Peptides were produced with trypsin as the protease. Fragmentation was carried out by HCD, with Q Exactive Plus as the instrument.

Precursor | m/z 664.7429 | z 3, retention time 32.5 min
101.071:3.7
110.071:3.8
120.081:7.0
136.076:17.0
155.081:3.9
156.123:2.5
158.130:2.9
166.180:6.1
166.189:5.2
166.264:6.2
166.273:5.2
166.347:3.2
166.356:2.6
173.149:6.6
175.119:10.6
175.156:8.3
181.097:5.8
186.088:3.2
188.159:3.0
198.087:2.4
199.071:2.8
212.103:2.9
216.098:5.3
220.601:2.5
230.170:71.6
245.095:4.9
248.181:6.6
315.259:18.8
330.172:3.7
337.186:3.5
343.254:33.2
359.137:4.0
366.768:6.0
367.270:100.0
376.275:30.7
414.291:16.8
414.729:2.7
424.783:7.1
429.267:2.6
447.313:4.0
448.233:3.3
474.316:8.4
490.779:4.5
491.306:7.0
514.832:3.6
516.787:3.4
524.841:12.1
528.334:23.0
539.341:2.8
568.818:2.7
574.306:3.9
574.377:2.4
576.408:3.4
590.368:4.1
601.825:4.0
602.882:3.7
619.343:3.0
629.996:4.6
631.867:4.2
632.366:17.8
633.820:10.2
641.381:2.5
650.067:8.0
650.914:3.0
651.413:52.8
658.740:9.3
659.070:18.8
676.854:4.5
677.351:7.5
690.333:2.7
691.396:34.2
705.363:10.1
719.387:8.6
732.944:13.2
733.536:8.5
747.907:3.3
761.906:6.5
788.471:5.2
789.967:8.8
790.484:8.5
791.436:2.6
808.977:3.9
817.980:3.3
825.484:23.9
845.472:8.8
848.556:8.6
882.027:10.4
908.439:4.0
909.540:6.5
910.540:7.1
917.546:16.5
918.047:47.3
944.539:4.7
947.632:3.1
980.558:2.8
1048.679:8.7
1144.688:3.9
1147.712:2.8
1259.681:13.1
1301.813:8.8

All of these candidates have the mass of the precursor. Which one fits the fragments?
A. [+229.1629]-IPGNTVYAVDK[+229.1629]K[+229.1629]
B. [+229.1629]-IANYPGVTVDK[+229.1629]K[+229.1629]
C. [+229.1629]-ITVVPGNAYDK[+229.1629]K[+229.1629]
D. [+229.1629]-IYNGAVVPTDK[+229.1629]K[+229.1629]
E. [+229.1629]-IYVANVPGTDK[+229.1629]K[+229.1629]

The answer is B.

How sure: 0.99
Peak labels: 367.270 y2++; 230.170 whole tag; 651.413 y8++; 691.396 b4; 343.254 b1; 376.275 y1; 825.484 y11++; 528.334 b3; 659.070 precursor-NH3+++; 315.259 a1; 136.076 immonium Y; 414.291 b2; 732.944 y9++; 1259.681 b10; 524.841 y5++; 658.740 precursor-H2O+++; 789.967 y10++; 845.472 b6; 1301.813 y8; 1048.679 y5; 848.556 y3; 733.536 y2; 474.316 y4++; 424.783 y3++; 944.539 b7; 155.081 int PG; 808.977 b11++; 602.882 y7++; 186.088 int AN; 947.632 y4; 574.377 y6++